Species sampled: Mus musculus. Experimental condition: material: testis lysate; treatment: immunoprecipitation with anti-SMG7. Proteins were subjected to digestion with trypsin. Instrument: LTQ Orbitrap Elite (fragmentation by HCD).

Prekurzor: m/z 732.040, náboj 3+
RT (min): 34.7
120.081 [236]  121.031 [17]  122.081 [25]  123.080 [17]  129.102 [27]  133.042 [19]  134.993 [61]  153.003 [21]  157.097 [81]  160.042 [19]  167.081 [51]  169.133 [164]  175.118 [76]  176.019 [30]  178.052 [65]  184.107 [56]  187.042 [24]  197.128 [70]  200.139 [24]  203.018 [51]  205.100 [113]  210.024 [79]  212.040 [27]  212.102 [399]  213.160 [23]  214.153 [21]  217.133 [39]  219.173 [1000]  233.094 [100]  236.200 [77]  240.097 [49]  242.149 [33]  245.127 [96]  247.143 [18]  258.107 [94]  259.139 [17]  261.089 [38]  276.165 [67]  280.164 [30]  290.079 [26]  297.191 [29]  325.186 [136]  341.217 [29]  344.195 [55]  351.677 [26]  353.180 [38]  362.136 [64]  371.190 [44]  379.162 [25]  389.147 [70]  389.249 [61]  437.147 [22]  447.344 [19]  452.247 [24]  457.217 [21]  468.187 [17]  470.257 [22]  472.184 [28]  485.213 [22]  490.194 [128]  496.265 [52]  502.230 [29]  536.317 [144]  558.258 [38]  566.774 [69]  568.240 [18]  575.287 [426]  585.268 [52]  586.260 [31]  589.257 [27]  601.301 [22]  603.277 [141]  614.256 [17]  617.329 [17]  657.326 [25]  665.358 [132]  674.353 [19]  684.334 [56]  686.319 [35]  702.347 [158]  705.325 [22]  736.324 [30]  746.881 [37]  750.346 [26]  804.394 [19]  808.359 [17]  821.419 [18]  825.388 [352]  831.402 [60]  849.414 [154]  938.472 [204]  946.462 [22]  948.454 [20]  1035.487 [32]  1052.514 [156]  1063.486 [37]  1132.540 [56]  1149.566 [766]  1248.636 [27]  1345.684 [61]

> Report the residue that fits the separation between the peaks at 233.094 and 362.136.
Delta = 129.042; match: glutamate (E) (residue mass 129.043).

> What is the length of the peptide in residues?
Number of residues: 18.

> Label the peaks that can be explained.
y_1+ = 175.12; y_2+ = 276.17; y_3+ = 389.25; y_4+ = 536.32; y_5+ = 665.36; y_6+ = 825.39; y_7+ = 938.47; y_8+ = 1052.51; y_9+ = 1149.57; y_9++ = 575.29; y_10+ = 1248.64; y_11+ = 1345.68; y_12++ = 746.88; b_2+ = 233.09; b_3+ = 362.14; b_4+ = 490.19; b_5+ = 603.28; b_6+ = 702.35; b_7+ = 849.41; b_8+ = 946.46; y_2-NH3+ = 259.14; y_6-NH3+ = 808.36; y_8-NH3+ = 1035.49; y_9-NH3+ = 1132.54; y_9-NH3++ = 566.77; b_4-H2O+ = 472.18; b_5-H2O+ = 585.27; b_6-H2O+ = 684.33; b_7-H2O+ = 831.40; a_2+ = 205.10; a_6+ = 674.35; a_7+ = 821.42; int. PV-CO = 169.13; int. PN-CO = 184.11; int. PV = 197.13; int. PN = 212.10; int. IV = 213.16; int. QI-CO = 214.15; int. FP-CO = 217.13; int. EQ-H2O = 240.10; int. QI = 242.15; int. FP = 245.13; int. VF = 247.14; int. EQ = 258.11; int. ME = 261.09; int. C[+57.0215]E = 290.08; int. PNI = 325.19; int. QIV = 341.22; int. VFP = 344.20; int. EQI-H2O = 353.18; int. EQI = 371.19; int. MEQ = 389.15; int. C[+57.0215]EF = 437.15; int. EQIV = 470.26; int. PNIC[+57.0215] = 485.21; int. MEQI = 502.23; int. PNIC[+57.0215]E = 614.26; immonium F = 120.08; immonium C(cam) = 133.04

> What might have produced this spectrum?
1) TMEQIVFPVPNIC[+57.0215]EFLTR - 99%

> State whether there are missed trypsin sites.
It has none.